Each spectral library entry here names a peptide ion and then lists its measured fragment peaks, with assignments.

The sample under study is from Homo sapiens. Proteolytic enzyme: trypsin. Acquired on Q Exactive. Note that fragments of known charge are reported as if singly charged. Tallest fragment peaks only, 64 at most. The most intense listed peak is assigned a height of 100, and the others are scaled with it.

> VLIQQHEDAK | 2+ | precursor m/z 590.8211
147.112 [11%] [y1]
155.082 [2%]
155.092 [26%]
156.076 [8%]
175.118 [5%]
185.164 [38%] [a2]
186.123 [1%]
199.180 [3%]
200.138 [2%] [y2-H2O]
201.122 [2%] [y2-NH3]
204.133 [14%]
213.159 [31%] [b2]
218.149 [21%] [y2]
221.102 [4%]
227.102 [3%]
231.084 [2%]
238.130 [2%]
242.148 [4%]
248.113 [8%]
249.097 [30%]
255.144 [3%]
257.123 [3%]
266.124 [58%]
272.171 [3%]
303.202 [8%]
314.133 [2%]
333.175 [4%] [y3]
343.267 [2%]
382.135 [3%] [internal HED]
428.200 [4%] [y7(2+)]
462.220 [3%] [y4]
473.309 [8%]
475.209 [4%]
493.170 [3%]
513.266 [13%]
541.284 [10%] [y9(2+)]
541.779 [7%]
557.194 [13%]
557.287 [4%]
585.285 [7%]
596.349 [50%]
599.276 [12%] [y5]
613.273 [7%]
621.223 [5%]
638.252 [3%]
709.317 [3%] [y6-H2O]
710.312 [4%] [y6-NH3]
712.353 [3%]
727.334 [15%] [y6]
751.335 [8%]
751.785 [3%]
765.316 [3%]
837.377 [6%] [y7-H2O]
838.369 [13%] [y7-NH3]
855.393 [25%] [y7]
878.396 [8%]
879.413 [3%]
915.477 [100%]
933.436 [3%]
963.488 [8%] [b8]
968.476 [75%] [y8]
977.462 [8%]
1026.507 [3%]
1145.558 [11%]
Confidence in the match: secure, 99%